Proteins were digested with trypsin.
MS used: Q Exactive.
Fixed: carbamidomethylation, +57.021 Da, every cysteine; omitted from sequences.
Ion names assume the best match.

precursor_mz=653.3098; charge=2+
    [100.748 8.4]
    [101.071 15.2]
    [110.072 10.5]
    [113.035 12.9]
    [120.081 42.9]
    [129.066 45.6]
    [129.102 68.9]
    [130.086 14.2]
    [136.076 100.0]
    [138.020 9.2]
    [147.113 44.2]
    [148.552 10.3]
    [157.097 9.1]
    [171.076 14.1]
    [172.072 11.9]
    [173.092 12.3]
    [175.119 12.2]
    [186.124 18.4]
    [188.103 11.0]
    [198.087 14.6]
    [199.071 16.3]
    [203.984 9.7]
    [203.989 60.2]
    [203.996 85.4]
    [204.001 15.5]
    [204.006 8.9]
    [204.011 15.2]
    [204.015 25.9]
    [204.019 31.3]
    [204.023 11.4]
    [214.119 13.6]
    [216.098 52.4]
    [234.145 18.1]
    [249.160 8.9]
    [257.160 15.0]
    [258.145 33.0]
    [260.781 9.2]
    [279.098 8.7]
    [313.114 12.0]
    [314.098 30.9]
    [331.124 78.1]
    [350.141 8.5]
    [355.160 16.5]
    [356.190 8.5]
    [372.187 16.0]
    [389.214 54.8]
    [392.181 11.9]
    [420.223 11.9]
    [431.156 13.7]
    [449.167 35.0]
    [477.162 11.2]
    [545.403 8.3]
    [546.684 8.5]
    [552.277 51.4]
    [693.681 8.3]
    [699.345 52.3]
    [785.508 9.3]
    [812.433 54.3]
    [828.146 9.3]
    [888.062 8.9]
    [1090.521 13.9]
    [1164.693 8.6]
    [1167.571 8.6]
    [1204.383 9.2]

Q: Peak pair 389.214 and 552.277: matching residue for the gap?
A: The spacing of 163.063 matches tyrosine (Y), whose residue mass is 163.063.

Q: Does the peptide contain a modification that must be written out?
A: Nope.

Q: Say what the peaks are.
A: y1 147.113, y3 389.214, y4 552.277, y5 699.345, y6 812.433, y8 1090.521, b2 216.098, b3 331.124, y1-H2O 129.102, y1-NH3 130.086, y2-H2O 257.160, y2-NH3 258.145, y3-NH3 372.187, b2-H2O 198.087, b2-NH3 199.071, b3-H2O 313.114, b3-NH3 314.098, b4-NH3 477.162, a2 188.103, internal-DY 279.098, internal-DYL 392.181, imm. Q 101.071, imm. F 120.081, imm. Y 136.076

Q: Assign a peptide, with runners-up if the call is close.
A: TNDYLFYNQK
How sure: 99%
Lower-ranked matches: none